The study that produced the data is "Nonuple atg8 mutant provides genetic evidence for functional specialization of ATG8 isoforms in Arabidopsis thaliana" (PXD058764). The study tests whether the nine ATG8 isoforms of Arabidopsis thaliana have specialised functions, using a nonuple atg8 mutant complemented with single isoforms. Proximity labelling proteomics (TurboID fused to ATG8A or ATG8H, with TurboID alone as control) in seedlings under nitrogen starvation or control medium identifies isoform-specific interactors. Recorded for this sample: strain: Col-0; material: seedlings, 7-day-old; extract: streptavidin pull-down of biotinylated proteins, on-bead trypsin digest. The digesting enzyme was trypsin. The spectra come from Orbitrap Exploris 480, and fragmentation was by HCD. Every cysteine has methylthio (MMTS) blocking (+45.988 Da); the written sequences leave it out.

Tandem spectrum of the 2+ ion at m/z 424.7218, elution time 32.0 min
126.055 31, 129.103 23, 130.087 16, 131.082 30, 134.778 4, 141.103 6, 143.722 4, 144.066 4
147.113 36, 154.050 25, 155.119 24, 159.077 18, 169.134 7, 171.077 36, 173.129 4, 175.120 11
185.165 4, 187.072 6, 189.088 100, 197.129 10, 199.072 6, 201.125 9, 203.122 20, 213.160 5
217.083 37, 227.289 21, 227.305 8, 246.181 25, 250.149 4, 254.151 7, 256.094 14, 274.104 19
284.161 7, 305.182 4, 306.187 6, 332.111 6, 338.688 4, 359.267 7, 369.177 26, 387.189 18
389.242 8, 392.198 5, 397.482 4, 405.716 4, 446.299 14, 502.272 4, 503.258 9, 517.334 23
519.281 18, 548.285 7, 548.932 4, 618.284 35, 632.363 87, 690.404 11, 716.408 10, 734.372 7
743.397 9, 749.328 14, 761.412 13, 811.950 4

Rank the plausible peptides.
#1 SEDASLVK - confident

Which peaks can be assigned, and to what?
189.09 -> a2, 632.36 -> y6, 217.08 -> b2, 147.11 -> y1, 131.08 -> internal-AS-28, 246.18 -> y2, 129.10 -> y1-18, 517.33 -> y5, 274.10 -> internal-DAS, 159.08 -> internal-AS, 387.19 -> internal-DASL, 130.09 -> y1-17, 446.30 -> y4, 256.09 -> internal-DAS-18, 761.41 -> y7, 743.40 -> y7-18, 201.13 -> internal-SL, 359.27 -> y3, 187.07 -> internal-DA, 332.11 -> b3, 199.07 -> b2-18, 213.16 -> internal-LV, 173.13 -> internal-SL-28, 185.17 -> internal-LV-28

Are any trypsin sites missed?
Zero.

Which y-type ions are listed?
y1, y2, y3, y4, y5, y6 and y7.

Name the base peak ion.
The ion at m/z 189.088 is a2, corresponding to the first 2 residues (SE), charge 1+, minus CO.

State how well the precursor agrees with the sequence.
The theoretical value, m/z 424.7216, yields a relative error of +0.4 ppm.